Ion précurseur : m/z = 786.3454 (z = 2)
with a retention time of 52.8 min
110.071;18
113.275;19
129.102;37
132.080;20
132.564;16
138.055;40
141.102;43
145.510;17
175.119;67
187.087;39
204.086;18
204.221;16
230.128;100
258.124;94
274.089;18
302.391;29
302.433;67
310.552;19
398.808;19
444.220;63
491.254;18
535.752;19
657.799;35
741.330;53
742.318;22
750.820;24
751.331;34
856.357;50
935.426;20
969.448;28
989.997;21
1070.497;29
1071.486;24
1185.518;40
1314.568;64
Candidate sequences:
- AWEDTLDKYC(cam)DR: 0.99
PTMs: carbamidomethylation on C10
Chemical formula: C67H98N18O24S
Calculated mass: 1570.6722 Da
Cleavages seen: 8 of 11
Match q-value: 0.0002
Protein match: Extracellular matrix protein 1 (ECM1, Q16610)
Protein positions: 361-372
Identified fragments: [(175.12, "y1"), (741.33, "y5"), (856.36, "y6"), (969.45, "y7"), (1070.50, "y8"), (535.75, "y8++"), (1185.52, "y9"), (1314.57, "y10"), (750.82, "y11++"), (258.12, "b2"), (742.32, "y11-NH3++"), (230.13, "a2")]

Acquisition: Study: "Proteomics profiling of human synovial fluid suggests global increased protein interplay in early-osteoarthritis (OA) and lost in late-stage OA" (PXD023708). Sampled organism(s): Homo sapiens. Sample details: material: synovial fluid; clinical group: knee osteoarthritis. Cleaved with trypsin. Fragmentation: HCD; instrument: Q Exactive HF-X.